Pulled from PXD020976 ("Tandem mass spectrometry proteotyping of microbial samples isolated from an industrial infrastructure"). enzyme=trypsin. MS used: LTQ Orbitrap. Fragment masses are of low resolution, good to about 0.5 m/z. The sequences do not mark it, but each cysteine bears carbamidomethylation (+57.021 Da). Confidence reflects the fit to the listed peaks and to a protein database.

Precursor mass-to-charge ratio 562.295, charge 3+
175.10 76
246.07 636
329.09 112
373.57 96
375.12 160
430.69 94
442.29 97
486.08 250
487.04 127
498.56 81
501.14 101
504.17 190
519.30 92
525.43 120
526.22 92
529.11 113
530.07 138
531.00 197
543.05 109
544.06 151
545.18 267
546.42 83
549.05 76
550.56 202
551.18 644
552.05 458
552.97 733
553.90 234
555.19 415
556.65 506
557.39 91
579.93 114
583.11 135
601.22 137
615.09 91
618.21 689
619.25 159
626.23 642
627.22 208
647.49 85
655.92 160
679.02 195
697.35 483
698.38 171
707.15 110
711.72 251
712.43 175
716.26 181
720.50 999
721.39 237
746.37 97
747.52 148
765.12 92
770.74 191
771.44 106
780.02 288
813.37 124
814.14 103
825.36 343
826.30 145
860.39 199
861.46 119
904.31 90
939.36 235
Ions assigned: y1 at 175.10; y2 at 246.07; y3 at 375.12; y4 at 504.17; y5 at 618.21; y6 at 746.37; y6++ at 373.57; y7 at 860.39; y7++ at 430.69; y12++ at 679.02; y14++ at 765.12; b3 at 329.09; b5 at 555.19; b6 at 626.23; b7 at 697.35; b8 at 825.36; b9 at 939.36; b12++ at 655.92; b13++ at 720.50; y5-NH3 at 601.22; y5 iso1 at 619.25; b6 iso1 at 627.22; b7 iso1 at 698.38; b8 iso1 at 826.30; y7 iso1 at 861.46
Proposed peptide: RGDLLAAQNKNEEAR (0.99)
Calculated monoisotopic mass: 1683.8652 Da; Bond coverage: 12 of 14; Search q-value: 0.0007; Protein: Tetratricopeptide repeat protein (DEE74_00305, A0A2P4RJT0); Protein positions: 166-180; Order not shown by the fragments: G2-D3